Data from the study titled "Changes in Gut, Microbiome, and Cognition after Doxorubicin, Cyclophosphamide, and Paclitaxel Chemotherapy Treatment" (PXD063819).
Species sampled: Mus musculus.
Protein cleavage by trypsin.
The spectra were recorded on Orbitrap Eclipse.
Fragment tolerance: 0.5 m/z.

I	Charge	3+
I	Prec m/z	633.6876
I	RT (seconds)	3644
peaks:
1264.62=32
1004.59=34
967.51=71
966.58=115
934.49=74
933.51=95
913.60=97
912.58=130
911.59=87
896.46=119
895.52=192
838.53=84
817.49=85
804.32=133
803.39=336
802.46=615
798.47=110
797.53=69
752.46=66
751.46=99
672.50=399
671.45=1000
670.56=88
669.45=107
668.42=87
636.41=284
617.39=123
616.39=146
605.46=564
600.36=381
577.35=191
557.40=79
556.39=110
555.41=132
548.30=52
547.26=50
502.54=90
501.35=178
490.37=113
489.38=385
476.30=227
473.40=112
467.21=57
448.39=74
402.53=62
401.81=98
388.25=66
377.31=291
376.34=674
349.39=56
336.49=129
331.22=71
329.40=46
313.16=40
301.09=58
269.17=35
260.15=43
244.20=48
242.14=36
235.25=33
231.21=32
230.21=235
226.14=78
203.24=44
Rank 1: [TMT6plex]-ASLVAMMAGSDFIK[TMT6plex]
Match confidence: 99%
Alternative assignments: n/a
Mods: a TMT 6/10/11-plex tag on the N-terminus and a TMT 6/10/11-plex tag on K14
Molecular formula: C79[13C]8H145N17[15N]2O23S2
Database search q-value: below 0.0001
Species: Mus musculus
Precursor neutral mass: 1898.041 Da
Order taken from the database: none
Labelled peaks:
ion	m/z
b1	301.09
y1	376.34
b2	388.25
b6++	401.81
y6++	448.39
b7++	467.21
a3	473.40
y2	489.38
y2 M+1	490.37
b3	501.35
b4	600.36
y3	636.41
b5	671.45
b5 M+1	672.50
y4	751.46
b6	802.46
b6 M+1	803.39
y5	838.53
y6	895.52
y6 M+1	896.46
b7	933.51
y7	966.58
y7 M+1	967.51
b8	1004.59